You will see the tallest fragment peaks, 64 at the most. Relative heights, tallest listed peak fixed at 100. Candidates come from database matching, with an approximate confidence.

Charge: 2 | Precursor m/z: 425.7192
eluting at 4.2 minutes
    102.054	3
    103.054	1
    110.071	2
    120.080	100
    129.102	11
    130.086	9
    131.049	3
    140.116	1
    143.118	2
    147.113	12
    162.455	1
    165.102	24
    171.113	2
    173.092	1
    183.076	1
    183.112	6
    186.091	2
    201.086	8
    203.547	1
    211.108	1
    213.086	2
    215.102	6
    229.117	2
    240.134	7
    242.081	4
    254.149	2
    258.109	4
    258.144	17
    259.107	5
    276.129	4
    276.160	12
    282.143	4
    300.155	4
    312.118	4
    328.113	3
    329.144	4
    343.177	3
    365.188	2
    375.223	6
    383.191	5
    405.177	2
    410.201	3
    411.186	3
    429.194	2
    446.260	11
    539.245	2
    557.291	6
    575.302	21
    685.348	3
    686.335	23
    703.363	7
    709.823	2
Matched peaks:
y1 +K: 147.113
y3 +VE: 375.223
y4 +A: 446.260
y5 +E: 575.302
y6 +Q: 703.363
b3 +FQE: 405.177
y1-H2O: 129.102
y1-NH3: 130.086
y2-H2O: 258.144
y5-H2O: 557.291
y6-H2O: 685.348
y6-NH3: 686.335
y6-H2O++: 343.177
b2-NH3: 259.107
internal AV-CO: 143.118
internal AV: 171.113
internal EA-CO: 173.092
internal EA-H2O: 183.076
internal EA: 201.086
internal VE-H2O: 211.108
internal VE: 229.117
internal QE: 258.109
internal EAV-H2O: 282.143
internal EAV: 300.155
internal QEA: 329.144
internal EAVE: 429.194
immonium E: 102.054
immonium F: 120.080
Peptide call: FQEAVEK
Match confidence: 99%
Competing matches: none
Modified residues: none
Chemical formula: C38H59N9O13
Monoisotopic mass: 849.4232 Da
Precursor error: +0.7 ppm
Bond coverage: 5 of 6
Residues the ladder does not order: V5-E6

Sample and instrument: For digestion, trypsin was used. The measurements were made on Orbitrap Fusion Lumos.